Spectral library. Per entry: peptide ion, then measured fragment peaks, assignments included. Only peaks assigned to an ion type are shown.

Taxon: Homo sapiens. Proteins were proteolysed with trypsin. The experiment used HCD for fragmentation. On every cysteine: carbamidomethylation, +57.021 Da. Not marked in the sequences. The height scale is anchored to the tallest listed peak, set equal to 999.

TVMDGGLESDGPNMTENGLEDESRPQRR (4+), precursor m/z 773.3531
101.071 92 immonium Q
102.055 59 immonium E
104.053 99 immonium M
155.081 41 GP internal
173.128 999 a2
175.119 198 y1
201.123 415 b2
212.103 38 PN internal
213.086 17 TE-H2O internal
215.138 54 LE-CO internal
217.081 20 ES internal
230.076 22 DGG internal
231.097 20 TE internal
243.133 20 LE internal
247.075 24 MD internal
343.161 64 DGGL internal
400.235 20 y6++
464.758 73 y7++
522.268 20 y8++
586.788 25 y9++
671.844 113 y11++
728.860 51 y12++
729.361 68 y12++ 13C
763.345 23 y20+++
784.870 22 y13-NH3++
793.382 46 y13++
793.884 84 y13++ 13C
835.401 36 y14-NH3++
843.907 71 y14++
844.411 97 y14++ 13C
863.063 22 y23+++
882.068 60 y24+++
890.396 121 b9
909.426 63 y15++
920.411 81 y25+++
920.746 168 y25+++ 13C
964.091 224 y26+++
1043.488 87 y18++
1043.985 165 y18++ 13C
1144.516 40 y20++
How sure: 0.99

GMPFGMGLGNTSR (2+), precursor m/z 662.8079
120.081 76 immonium F
161.074 91 a2
175.119 67 y1
189.069 46 b2
217.133 546 PF-CO internal
245.128 274 PF internal
262.151 42 y2
286.121 36 b3
302.149 289 PFG internal
363.198 36 y3
405.197 68 a4
433.188 65 b4
462.216 15 a5
477.244 20 y4
490.212 51 b5
516.253 35 y5-H2O
517.234 14 y5-NH3
520.250 41 y10++
534.262 356 y5
559.773 46 y11-H2O++
568.779 694 y11++
647.342 117 y6
704.366 697 y7
835.407 223 y8
875.408 19 y9-NH3
892.429 999 y9
1039.497 423 y10
1136.545 229 y11
How sure: 0.99